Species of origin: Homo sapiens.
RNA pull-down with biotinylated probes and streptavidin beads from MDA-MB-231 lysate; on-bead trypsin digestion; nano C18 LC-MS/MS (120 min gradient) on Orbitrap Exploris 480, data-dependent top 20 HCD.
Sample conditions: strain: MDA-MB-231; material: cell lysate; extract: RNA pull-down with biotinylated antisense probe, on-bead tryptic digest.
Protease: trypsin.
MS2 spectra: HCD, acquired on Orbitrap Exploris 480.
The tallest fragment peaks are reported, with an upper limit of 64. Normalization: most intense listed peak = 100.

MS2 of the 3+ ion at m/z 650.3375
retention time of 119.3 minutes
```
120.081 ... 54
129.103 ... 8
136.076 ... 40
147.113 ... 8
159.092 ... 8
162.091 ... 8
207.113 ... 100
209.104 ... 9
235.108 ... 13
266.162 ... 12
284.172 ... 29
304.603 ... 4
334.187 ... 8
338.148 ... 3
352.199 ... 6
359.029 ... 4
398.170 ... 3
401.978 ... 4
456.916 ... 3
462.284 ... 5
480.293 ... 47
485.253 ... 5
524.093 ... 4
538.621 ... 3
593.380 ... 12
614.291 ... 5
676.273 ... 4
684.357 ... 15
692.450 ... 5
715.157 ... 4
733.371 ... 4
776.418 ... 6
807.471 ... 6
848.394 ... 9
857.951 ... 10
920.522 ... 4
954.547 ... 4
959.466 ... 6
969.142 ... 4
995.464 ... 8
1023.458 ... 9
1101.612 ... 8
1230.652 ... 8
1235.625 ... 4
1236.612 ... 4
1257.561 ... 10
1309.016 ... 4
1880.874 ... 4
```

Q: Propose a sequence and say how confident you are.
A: SFYLAHEFFDVLPVHK - 0.99

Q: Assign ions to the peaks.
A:
120.081	immonium F
129.103	y1-H2O
136.076	immonium Y
147.113	y1
207.113	a2
209.104	int. AH
235.108	b2
266.162	y2-H2O
284.172	y2
334.187	int. PVH
338.148	int. AHE
398.170	b3
462.284	y4-H2O
480.293	y4
485.253	int. YLAH
593.380	y5
684.357	y11^2
692.450	y6
776.418	y13^2
807.471	y7
848.394	b7
857.951	y14^2
954.547	y8
995.464	b8
1101.612	y9
1230.652	y10
1257.561	b10

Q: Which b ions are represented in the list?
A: b2, b3, b7, b8 and b10.

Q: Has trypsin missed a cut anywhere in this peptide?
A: None were missed.

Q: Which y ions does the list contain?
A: y1, y2, y4, y5, y6, y7, y8, y9, y10, y11, y13 and y14.

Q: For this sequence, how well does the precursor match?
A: Against the calculated m/z of 650.3367, the error is +1.2 ppm.